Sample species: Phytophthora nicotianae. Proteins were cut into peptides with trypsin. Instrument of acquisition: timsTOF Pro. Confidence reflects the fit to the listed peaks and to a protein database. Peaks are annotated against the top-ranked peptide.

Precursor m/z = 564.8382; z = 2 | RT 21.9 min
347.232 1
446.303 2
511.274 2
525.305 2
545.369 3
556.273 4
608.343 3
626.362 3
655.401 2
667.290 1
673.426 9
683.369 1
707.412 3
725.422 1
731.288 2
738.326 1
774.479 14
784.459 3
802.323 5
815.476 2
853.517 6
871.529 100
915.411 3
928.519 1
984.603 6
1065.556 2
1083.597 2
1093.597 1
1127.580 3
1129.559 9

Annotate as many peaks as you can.
y3 347.23
y4 446.30
PTQVV internal 525.31
y5 545.37
y6 673.43
b7 683.37
y7 774.48
y8-H2O 853.52
y8 871.53
y9 984.60

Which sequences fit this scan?
- SGLPTQVVTVK, probability 99%

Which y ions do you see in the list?
y3, y4, y5, y6, y7, y8 and y9.

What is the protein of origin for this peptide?
Uncharacterized protein (AM587_10004340, A0A0W8CW84), residues 2324 to 2334 (other genes whose proteins hold it: 2).

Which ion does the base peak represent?
The ion y8 gives the peak at m/z 871.529; it corresponds to the last 8 residues (PTQVVTVK), charge 1+.

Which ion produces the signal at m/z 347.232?
The ion y3 gives the peak at m/z 347.232; it corresponds to the last 3 residues (TVK), charge 1+.